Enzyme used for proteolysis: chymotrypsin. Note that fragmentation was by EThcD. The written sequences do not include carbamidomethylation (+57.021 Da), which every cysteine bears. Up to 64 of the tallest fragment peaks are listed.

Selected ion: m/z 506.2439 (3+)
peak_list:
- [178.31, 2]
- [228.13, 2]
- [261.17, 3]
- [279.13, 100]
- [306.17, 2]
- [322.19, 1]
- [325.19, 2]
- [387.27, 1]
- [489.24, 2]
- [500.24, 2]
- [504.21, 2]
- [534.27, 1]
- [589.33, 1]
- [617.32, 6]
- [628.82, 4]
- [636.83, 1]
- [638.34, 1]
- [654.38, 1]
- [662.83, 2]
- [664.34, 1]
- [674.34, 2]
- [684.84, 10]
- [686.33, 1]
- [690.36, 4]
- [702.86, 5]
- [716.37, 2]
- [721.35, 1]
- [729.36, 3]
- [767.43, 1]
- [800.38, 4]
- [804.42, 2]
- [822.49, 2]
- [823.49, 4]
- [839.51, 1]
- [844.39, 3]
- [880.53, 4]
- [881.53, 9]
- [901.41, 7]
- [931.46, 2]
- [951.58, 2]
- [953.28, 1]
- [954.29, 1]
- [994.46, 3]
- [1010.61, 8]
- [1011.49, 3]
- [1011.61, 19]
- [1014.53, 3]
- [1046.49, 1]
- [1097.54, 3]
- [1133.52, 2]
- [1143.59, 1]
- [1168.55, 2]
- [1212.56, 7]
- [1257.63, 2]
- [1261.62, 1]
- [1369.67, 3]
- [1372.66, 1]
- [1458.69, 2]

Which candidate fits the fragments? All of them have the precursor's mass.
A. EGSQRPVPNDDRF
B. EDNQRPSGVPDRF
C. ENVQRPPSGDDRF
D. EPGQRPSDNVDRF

EDNQRPSGVPDRF, listed as B.

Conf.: confident
Peaks accounted for:
306.17	z2
322.19	y2
500.24	p-H2O+++
504.21	c4
534.27	y4
617.32	z5
628.82	z11++
636.83	y11++
674.34	z6
684.84	c12++
686.33	z12++
690.36	y6
844.39	c7
901.41	c8
1014.53	z9
1097.54	c10
1143.59	z10+H
1212.56	c11
1257.63	z11+H
1369.67	y12-H2O
1372.66	z12+H